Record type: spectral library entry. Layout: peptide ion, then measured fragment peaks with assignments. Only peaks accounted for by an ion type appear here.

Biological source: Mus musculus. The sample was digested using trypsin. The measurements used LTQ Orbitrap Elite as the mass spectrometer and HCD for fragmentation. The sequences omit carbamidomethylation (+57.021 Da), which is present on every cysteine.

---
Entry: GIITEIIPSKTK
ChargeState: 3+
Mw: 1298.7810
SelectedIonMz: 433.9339
peaks:
  129.102: 1986  # y1-H2O
  130.086: 388  # y1-NH3
  143.118: 8925  # a2
  147.113: 840  # y1
  171.113: 1521  # b2
  248.161: 530  # y2
  280.674: 1577  # y5(2+)
  284.198: 344  # b3
  313.187: 1272  # int(PSK)
  326.171: 1280  # int(ITE-H2O)
  344.182: 3125  # int(ITE)
  367.234: 263  # b4-H2O
  376.255: 424  # y3
  414.235: 696  # int(PSKT)
  449.274: 357  # y8-H2O(2+)
  457.266: 1171  # int(IITE)
  463.288: 601  # y4
  496.278: 861  # b5-H2O
  508.803: 1549  # y9(2+)
  514.287: 704  # b5
  542.332: 820  # y5-H2O
  560.341: 9999  # y5
  565.345: 748  # y10(2+)
  609.359: 363  # b6-H2O
  627.366: 262  # b6
  673.425: 2383  # y6
  786.509: 1877  # y7
  915.550: 1304  # y8
  1016.596: 804  # y9
How sure: 0.99

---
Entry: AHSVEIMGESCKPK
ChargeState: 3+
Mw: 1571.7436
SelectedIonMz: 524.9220
peaks:
  129.102: 2253  # y1-H2O
  133.043: 287  # imm C(cam)
  147.113: 368  # y1
  159.076: 464  # int(GE-CO)
  159.113: 964  # int(SV-CO)
  181.108: 1033  # a2
  187.071: 835  # int(GE)
  187.108: 856  # int(SV)
  189.069: 346  # int(MG)
  209.103: 5141  # b2
  225.098: 345  # int(HS)
  226.155: 583  # y2-H2O
  229.118: 211  # int(VE)
  244.166: 1946  # y2
  248.070: 991  # int(SC)
  262.627: 215  # b5(2+)
  274.104: 179  # int(GES)
  278.125: 643  # b3-H2O
  289.133: 1265  # int(CK)
  296.136: 1299  # b3
  301.160: 156  # y5-H2O(2+)
  310.166: 954  # y5(2+)
  316.151: 1376  # int(SVE)
  318.112: 277  # int(MGE)
  324.167: 189  # int(HSV)
  365.682: 903  # y6-H2O(2+)
  367.210: 172  # a4
  372.261: 834  # y3
  374.688: 231  # y6(2+)
  376.166: 857  # int(SCK)
  377.193: 1044  # b4-H2O
  394.193: 196  # y7-H2O(2+)
  395.204: 963  # b4
  403.198: 1593  # y7(2+)
  429.235: 521  # int(SVEI)
  434.135: 631  # int(GESC)
  453.210: 599  # int(HSVE)
  468.718: 1737  # y8(2+)
  501.244: 578  # y13(3+)
  506.236: 1380  # b5-H2O
  518.919: 478  # parent-H2O(3+)
  519.254: 500  # parent-H2O(3+) M+1
  532.292: 1075  # y4
  580.775: 163  # y10-H2O(2+)
  581.275: 173  # y10-H2O(2+) M+1
  589.781: 329  # y10(2+)
  601.313: 330  # y5-H2O
  602.296: 341  # y5-NH3
  609.335: 1027  # a6
  619.323: 5893  # y5
  637.331: 6767  # b6
  682.832: 1131  # y12(2+)
  730.357: 287  # y6-H2O
  748.366: 1337  # y6
  768.372: 468  # b7
  787.378: 778  # y7-H2O
  805.388: 9999  # y7
  825.394: 680  # b8
  918.417: 238  # y8-H2O
  936.428: 3008  # y8
  954.436: 201  # b9
  1049.510: 424  # y9
  1178.558: 346  # y10
How sure: 0.99

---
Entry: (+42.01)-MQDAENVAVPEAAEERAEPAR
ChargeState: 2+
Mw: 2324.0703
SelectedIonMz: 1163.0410
peaks:
  175.119: 2021  # y1
  244.094: 1359  # int(QD)
  302.120: 1065  # b2
  326.175: 833  # int(VPE)
  343.211: 4607  # y3
  417.147: 2266  # b3
  488.183: 3358  # b4
  550.286: 896  # y10(2+)
  550.783: 1059  # y10(2+) M+1
  617.228: 2011  # b5
  663.330: 1970  # y12(2+)
  699.394: 1012  # y6
  712.859: 678  # y13(2+)
  731.266: 948  # b6
  748.380: 1108  # y14(2+)
  828.439: 775  # y7
  830.339: 4288  # b7
  854.944: 2832  # y16(2+)
  901.384: 1290  # b8
  954.978: 9999  # y18(2+)
  1154.037: 1183  # parent-H2O(2+)
  1154.550: 2478  # parent-NH3(2+)
  1308.631: 4960  # y12-NH3
  1325.656: 2029  # y12
  1478.708: 774  # y14-NH3
  1479.718: 804  # y14-NH3 M+1
  1495.738: 1154  # y14
  1982.900: 915  # b18
How sure: 0.99